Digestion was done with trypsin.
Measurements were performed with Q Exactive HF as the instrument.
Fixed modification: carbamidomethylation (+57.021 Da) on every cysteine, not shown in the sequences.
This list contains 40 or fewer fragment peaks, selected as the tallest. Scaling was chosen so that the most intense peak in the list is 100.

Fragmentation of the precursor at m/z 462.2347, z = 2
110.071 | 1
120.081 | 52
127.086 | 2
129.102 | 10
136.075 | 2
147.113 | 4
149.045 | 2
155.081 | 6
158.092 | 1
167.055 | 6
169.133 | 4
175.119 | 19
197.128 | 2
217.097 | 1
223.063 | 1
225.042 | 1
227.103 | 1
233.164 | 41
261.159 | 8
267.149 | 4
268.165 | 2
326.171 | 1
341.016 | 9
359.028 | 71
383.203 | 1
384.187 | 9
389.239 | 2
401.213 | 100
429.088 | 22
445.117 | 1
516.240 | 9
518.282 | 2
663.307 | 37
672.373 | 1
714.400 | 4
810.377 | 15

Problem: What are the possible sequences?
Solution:
1) LFFDPER: 98%

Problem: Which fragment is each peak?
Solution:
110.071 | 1 ?
120.081 | 52 immonium F
127.086 | 2 ?
129.102 | 10 ?
136.075 | 2 ?
147.113 | 4 ?
149.045 | 2 ?
155.081 | 6 ?
158.092 | 1 y1-NH3+
167.055 | 6 ?
169.133 | 4 ?
175.119 | 19 y1+
197.128 | 2 ?
217.097 | 1 ?
223.063 | 1 ?
225.042 | 1 ?
227.103 | 1 PE internal
233.164 | 41 a2+
261.159 | 8 b2+
267.149 | 4 ?
268.165 | 2 ?
326.171 | 1 ?
341.016 | 9 ?
359.028 | 71 ?
383.203 | 1 y3-H2O+
384.187 | 9 y3-NH3+
389.239 | 2 ?
401.213 | 100 y3+
429.088 | 22 ?
445.117 | 1 ?
516.240 | 9 y4+
518.282 | 2 ?
663.307 | 37 y5+
672.373 | 1 ?
714.400 | 4 ?
810.377 | 15 y6+

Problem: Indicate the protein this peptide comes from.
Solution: DNA-directed RNA polymerase subunit beta (rpoB, B9L7J6, Nautilia profundicola), residues 399 to 405.

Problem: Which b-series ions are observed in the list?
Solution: b2.